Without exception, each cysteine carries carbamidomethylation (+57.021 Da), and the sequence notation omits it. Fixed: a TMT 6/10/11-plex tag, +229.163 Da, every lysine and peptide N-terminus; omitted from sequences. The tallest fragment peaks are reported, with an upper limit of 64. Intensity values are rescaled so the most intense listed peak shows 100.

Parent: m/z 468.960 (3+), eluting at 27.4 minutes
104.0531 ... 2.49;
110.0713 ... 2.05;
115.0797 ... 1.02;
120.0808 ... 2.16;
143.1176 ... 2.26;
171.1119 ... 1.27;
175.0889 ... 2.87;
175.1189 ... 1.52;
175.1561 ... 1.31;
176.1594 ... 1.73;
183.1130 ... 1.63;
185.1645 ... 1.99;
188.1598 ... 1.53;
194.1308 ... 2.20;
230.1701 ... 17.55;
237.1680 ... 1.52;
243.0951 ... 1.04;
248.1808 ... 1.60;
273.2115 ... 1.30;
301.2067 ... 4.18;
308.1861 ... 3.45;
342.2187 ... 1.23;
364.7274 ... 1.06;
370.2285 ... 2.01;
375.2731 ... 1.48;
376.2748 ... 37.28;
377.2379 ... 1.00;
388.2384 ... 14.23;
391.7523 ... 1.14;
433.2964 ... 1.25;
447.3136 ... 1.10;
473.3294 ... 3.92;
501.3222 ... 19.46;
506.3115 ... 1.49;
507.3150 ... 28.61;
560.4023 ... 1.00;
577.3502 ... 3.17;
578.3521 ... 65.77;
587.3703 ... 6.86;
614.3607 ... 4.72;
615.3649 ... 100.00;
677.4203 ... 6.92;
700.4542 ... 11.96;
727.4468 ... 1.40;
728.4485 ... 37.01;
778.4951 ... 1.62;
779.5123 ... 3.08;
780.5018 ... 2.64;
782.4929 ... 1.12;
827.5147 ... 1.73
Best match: ASLNLVAMK - very high
Modifications: only the fixed ones
Elemental formula: C57[13C]8H115N13[15N]2O16S
Monoisotopic mass: 1403.8576 Da
Bond coverage: 8 of 8
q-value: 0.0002
Organism: Gallus gallus
Residues whose order the peaks leave open: none
Matched peaks: imm. M = 104.0531; int VA-CO = 143.1176; int VA = 171.1119; intact tag = 230.1701; a1 = 273.2115; b1 = 301.2067; b2-H2O = 370.2285; y1 = 376.2748; b2 = 388.2384; a3 = 473.3294; b3 = 501.3222; y2 = 507.3150; y3 = 578.3521; a4 = 587.3703; b4 = 615.3649; y4 = 677.4203; a5 = 700.4542; b5 = 728.4485; b6 = 827.5147

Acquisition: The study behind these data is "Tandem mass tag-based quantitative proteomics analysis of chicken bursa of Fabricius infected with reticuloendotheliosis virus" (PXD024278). Source organism: Gallus gallus. Sample conditions: strain: specific-pathogen-free chicken; material: bursa of Fabricius; fraction: 5. The protease here was trypsin. The instrument in this experiment was Q Exactive Plus; ions were fragmented by HCD.